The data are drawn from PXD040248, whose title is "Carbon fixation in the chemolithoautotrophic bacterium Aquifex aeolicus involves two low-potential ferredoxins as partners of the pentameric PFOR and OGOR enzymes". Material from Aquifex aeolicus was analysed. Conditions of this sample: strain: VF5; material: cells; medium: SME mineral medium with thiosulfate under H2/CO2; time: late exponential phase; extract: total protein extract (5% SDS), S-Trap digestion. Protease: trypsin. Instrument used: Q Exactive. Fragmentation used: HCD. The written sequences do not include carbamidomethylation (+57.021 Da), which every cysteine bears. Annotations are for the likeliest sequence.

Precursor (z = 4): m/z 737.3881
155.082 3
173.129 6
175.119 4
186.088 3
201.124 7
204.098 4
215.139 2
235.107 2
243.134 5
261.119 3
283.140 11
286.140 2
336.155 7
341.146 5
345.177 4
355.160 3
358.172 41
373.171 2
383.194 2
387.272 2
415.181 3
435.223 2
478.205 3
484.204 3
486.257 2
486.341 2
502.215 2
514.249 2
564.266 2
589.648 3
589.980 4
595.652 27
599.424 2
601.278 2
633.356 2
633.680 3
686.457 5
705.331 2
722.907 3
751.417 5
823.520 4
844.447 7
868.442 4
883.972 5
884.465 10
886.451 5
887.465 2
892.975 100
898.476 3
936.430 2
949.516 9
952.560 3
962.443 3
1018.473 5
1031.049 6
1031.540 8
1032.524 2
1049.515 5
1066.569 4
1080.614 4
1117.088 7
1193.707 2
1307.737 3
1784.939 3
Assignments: 892.98 (y16++); 595.65 (y16+++); 884.47 (y16-NH3++); 949.52 (y17++); 336.16 (TAY internal); 844.45 (y15++); 1117.09 (y20++); 201.12 (b2); 173.13 (a2); 1031.05 (y18++); 883.97 (y16-H2O++); 1049.52 (b10); 686.46 (y6); 886.45 (b9); 341.15 (PGEG internal); 751.42 (y13++); 243.13 (IE internal); 175.12 (y1); 1066.57 (y19++); 345.18 (a4); 868.44 (b9-H2O); 823.52 (y7); 1080.61 (y9); 952.56 (y8); 478.21 (PGEGH internal); 1307.74 (y11); 355.16 (b4-H2O); 415.18 (N(deam)GIE internal); 722.91 (y12++); 1784.94 (y16); 155.08 (PG internal); 373.17 (b4); 435.22 (VTAY internal); 387.27 (y3); 1193.71 (y10); 599.42 (y5); 286.14 (N(deam)GI internal); 486.34 (y4); 215.14 (IE-CO internal); 486.26 (b5); 235.11 (AY internal)
Proposed sequence: LSN(deam)GIEVTAYIPGEGHNLQEHSIVLVR
Confidence: fairly confident
Chemical formula: C130H208N36O42
Error: -0.5 ppm
Backbone bonds with an ion: 21 of 26
Species: Aquifex aeolicus
Order not shown by the fragments: L1-S2, N3-G4, E6-V7, G13-E14, L25-V26